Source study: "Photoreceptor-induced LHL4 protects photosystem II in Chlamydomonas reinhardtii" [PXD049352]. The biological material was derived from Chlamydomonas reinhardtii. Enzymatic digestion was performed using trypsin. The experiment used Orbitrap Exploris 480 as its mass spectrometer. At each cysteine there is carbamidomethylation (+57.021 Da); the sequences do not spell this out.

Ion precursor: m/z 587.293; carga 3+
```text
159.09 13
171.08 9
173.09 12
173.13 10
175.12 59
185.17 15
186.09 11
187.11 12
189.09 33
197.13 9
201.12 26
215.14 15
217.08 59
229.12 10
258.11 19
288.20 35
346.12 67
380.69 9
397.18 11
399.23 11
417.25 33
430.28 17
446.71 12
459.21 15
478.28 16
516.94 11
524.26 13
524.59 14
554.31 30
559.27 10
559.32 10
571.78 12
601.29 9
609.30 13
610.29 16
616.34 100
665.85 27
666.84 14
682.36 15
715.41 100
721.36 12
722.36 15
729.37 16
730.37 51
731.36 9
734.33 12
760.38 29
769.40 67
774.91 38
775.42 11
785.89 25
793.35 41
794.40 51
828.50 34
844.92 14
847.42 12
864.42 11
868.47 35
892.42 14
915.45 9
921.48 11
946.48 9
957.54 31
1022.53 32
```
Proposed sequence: unassigned